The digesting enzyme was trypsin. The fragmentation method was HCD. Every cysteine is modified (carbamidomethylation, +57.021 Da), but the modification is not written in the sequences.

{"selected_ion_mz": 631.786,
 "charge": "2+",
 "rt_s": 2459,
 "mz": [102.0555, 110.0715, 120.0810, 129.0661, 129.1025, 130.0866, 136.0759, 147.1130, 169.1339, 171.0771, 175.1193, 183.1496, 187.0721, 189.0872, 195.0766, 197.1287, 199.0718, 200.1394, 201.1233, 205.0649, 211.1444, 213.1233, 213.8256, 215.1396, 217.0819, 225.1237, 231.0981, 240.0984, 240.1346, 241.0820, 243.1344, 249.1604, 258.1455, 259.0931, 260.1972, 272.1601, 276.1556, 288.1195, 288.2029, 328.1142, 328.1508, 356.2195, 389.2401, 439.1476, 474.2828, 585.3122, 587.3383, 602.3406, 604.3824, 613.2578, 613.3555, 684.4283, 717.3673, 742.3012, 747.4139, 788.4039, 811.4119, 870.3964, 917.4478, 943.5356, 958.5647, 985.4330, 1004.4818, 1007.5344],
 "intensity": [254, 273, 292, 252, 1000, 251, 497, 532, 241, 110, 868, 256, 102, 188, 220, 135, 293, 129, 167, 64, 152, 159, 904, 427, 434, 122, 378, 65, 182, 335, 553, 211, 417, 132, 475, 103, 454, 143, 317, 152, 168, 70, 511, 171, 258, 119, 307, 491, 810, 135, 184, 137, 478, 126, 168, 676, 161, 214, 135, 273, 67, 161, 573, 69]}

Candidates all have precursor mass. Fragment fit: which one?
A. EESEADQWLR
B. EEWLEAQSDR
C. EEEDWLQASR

The answer is A, EESEADQWLR. Matches (b and y ions) = 9 for A, 3 for B and 3 for C.

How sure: very high, 99%
What each peak is:
m/z 175.1193: y1
m/z 288.2029: y2
m/z 474.2828: y3
m/z 602.3406: y4
m/z 717.3673: y5
m/z 788.4039: y6
m/z 917.4478: y7
m/z 1004.4818: y8
m/z 259.0931: b2
m/z 585.3122: y4-NH3
m/z 241.0820: b2-H2O
m/z 328.1142: b3-H2O
m/z 102.0555: a1
m/z 231.0981: a2
m/z 288.1195: int SEA